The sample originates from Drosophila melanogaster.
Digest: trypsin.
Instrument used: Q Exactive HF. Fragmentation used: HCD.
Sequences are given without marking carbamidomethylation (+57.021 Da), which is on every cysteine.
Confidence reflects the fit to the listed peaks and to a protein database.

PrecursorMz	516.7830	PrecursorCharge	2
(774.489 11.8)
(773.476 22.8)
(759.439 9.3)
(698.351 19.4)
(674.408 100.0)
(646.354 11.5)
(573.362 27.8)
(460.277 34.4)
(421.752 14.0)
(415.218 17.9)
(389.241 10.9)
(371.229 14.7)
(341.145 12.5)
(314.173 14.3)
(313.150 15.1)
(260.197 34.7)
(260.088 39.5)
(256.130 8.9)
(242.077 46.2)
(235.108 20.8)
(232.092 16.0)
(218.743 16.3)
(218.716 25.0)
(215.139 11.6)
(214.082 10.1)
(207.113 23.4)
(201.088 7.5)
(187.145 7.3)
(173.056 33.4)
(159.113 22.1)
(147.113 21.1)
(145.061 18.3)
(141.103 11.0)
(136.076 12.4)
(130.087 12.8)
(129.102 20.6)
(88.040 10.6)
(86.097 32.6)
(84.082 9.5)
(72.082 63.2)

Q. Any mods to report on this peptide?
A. The answer is no.

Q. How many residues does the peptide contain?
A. Residue count: 10.

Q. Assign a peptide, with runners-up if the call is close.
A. DGSVTLAELK
Conf.: very strong

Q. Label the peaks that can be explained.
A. 72.082 V immonium; 84.082 K-NH3 immonium; 86.097 L/I immonium; 88.040 a1; 129.102 y1-H2O; 130.087 y1-NH3; 145.061 a2; 147.113 y1; 173.056 b2; 187.145 internal-TL-CO; 201.088 internal-AE; 215.139 internal-TL; 232.092 a3; 242.077 b3-H2O; 260.088 b3; 260.197 y2; 314.173 internal-LAE; 341.145 b4-H2O; 371.229 y3-H2O; 389.241 y3; 415.218 internal-TLAE; 421.752 y8-H2O++; 460.277 y4; 573.362 y5; 674.408 y6; 773.476 y7

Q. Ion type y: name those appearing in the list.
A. y1, y2, y3, y4, y5, y6 and y7.

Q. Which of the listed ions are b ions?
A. b2 and b3.